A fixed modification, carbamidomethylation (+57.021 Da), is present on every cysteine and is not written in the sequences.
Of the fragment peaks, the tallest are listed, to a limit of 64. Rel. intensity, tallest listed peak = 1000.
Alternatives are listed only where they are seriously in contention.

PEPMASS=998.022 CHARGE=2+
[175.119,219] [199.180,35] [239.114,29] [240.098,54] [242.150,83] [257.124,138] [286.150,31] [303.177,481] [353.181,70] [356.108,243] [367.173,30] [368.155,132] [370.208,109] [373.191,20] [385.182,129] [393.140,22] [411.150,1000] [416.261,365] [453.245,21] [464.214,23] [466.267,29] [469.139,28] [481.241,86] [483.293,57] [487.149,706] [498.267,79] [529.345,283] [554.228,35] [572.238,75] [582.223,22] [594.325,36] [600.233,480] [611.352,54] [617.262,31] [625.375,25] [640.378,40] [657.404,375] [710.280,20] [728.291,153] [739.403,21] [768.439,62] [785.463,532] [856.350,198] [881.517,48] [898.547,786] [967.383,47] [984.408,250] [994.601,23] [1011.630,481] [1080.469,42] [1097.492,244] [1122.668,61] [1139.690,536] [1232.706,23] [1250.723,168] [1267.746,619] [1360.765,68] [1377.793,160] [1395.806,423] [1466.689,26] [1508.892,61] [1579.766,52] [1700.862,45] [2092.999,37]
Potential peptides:
* (pyro)-QEDMLQQQILQQLIQR (confidence 0.99)
Molecular formula: C85H143N25O28S; Calculated mass: 1994.0255 Da; Explained intensity: 81%; Bonds covered: 13 of 15; Observed mass: 1994.029 Da; Residues whose order the peaks leave open: Q1-D3
Fragment assignments: [(175.119, "y1"), (242.150, "LQ internal"), (257.124, "QQ internal"), (286.150, "y2-17"), (303.177, "y2"), (356.108, "b3"), (370.208, "LQQ internal"), (373.191, "MLQ internal"), (385.182, "QQQ internal"), (416.261, "y3"), (469.139, "b4-18"), (483.293, "QQIL internal"), (487.149, "b4"), (498.267, "LQQQ internal"), (529.345, "y4"), (572.238, "a5"), (582.223, "b5-18"), (600.233, "b5"), (640.378, "y5-17"), (657.404, "y5"), (710.280, "b6-18"), (728.291, "b6"), (768.439, "y6-17"), (785.463, "y6"), (856.350, "b7"), (881.517, "y7-17"), (898.547, "y7"), (967.383, "b8-17"), (984.408, "b8"), (994.601, "y8-17"), (1011.630, "y8"), (1080.469, "b9-17"), (1097.492, "b9"), (1122.668, "y9-17"), (1139.690, "y9"), (1250.723, "y10-17"), (1267.746, "y10"), (1395.806, "y11"), (1466.689, "b12"), (1508.892, "y12"), (1579.766, "b13")]

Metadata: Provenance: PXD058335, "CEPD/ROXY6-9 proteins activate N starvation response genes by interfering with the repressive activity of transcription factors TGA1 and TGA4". The origin of the sample is Arabidopsis thaliana. Conditions of this sample: strain: Col-0; material: root; treatment: biotin 150 µM, 1 h; extract: streptavidin pull-down of biotinylated proteins. The sample was digested using trypsin. Instrument | Q Exactive HF. Fragment peaks have been charge-reduced to 1+ wherever their charge could be determined.